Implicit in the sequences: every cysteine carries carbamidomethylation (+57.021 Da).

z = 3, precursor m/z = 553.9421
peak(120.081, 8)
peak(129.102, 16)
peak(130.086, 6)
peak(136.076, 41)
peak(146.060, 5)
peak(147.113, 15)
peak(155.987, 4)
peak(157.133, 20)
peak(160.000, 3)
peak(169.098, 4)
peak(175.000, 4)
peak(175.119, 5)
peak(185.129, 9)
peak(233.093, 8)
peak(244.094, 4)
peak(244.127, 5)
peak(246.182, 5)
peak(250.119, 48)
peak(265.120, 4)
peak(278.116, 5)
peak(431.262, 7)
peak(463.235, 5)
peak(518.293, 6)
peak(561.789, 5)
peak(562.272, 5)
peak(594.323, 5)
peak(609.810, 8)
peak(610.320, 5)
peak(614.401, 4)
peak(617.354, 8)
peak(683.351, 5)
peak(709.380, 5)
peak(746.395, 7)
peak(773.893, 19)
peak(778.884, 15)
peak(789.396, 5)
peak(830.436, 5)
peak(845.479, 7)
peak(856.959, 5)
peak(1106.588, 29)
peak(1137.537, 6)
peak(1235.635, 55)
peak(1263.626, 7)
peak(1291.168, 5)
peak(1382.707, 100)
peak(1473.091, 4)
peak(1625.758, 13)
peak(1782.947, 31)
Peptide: NYFLREENYANVK
ID confidence: 0.99
Runners-up: none in contention
Modified residues: none; Chemical formula: C75H110N20O23; Calculated mass: 1658.8053 Da; Backbone bonds with an ion: 7 of 12; Observed mass: 1658.804 Da; Stretches of unproven order: N1-Y2, R5-N8, A10-N11
Fragment annotation: 147.11: y(1), 246.18: y(2), 431.26: y(4), 594.32: y(5), 561.79: y(9)++, 1235.64: y(10), 1382.71: y(11), 278.12: b(2), 129.10: y(1)-H2O, 130.09: y(1)-NH3, 609.81: y(10)-NH3++, 683.35: y(11)-NH3++, 250.12: a(2), 244.09: int. EN, 120.08: imm. F, 136.08: imm. Y

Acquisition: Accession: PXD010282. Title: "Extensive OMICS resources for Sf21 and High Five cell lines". Species listed for the study: Spodoptera frugiperda and Trichoplusia ni. Experimental condition: strain: High Five; material: cells; extract: tryptic peptides, high pH reversed-phase prefractionated; method: MaxQuant Andromeda peak list, HCD FTMS. For digestion, trypsin was used. Note that fragments of known charge are reported as if singly charged.